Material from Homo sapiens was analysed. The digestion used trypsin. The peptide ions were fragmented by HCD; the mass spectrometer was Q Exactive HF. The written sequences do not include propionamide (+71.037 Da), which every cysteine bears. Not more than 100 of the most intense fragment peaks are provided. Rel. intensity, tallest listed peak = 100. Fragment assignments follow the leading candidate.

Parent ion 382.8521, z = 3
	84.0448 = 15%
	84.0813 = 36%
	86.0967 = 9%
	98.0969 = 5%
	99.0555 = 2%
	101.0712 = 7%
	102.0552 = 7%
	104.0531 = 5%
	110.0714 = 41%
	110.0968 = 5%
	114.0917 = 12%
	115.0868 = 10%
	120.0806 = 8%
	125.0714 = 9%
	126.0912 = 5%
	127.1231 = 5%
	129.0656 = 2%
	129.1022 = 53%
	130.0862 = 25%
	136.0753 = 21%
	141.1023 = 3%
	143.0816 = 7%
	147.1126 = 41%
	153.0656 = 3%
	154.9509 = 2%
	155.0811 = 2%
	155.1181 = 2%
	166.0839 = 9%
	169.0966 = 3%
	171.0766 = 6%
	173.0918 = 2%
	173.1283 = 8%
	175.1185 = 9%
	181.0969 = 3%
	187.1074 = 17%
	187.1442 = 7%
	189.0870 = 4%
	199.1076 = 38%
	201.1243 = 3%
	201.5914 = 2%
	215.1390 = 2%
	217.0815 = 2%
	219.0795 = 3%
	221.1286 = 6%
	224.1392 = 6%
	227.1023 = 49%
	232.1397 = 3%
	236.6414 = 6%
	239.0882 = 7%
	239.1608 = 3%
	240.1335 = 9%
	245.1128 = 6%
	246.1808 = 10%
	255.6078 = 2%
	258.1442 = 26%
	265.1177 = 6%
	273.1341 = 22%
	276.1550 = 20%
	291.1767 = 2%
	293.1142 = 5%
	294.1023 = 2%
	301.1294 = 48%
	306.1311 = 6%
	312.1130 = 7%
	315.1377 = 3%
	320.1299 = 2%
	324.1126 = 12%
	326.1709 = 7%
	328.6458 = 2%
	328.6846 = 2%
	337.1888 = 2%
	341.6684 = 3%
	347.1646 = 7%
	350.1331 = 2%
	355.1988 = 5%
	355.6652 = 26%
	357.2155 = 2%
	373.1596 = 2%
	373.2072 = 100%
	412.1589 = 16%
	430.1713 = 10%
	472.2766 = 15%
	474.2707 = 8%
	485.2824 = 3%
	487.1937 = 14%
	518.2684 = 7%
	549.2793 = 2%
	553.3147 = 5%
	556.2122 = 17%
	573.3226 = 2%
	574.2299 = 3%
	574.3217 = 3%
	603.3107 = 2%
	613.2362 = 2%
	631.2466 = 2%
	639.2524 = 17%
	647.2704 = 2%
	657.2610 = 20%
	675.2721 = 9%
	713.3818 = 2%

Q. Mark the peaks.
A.
147.11 → y1
276.16 → y2
373.21 → y3
187.11 → y3 2+
472.28 → y4
236.64 → y4 2+
573.32 → y5
301.13 → b2
430.17 → b3
487.19 → b4
574.23 → b5
675.27 → b6
129.10 → y1-H2O
130.09 → y1-NH3
258.14 → y2-H2O
355.20 → y3-H2O
412.16 → b3-H2O
556.21 → b5-H2O
657.26 → b6-H2O
273.13 → a2
171.08 → internal ST-H2O
173.13 → internal TV-CO
189.09 → internal ST
199.11 → internal PE-CO
201.12 → internal TV
227.10 → internal PE
265.12 → internal YE-CO
293.11 → internal YE
326.17 → internal VPE
350.13 → internal YEG
84.04 → imm E-H2O
84.08 → imm K-NH3
102.06 → imm E
110.07 → imm H
136.08 → imm Y

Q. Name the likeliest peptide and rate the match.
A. HYEGSTVPEK
Match probability: 99%

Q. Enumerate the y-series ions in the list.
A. y1, y2, y3, y4 and y5.

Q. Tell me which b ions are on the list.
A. b2, b3, b4, b5 and b6.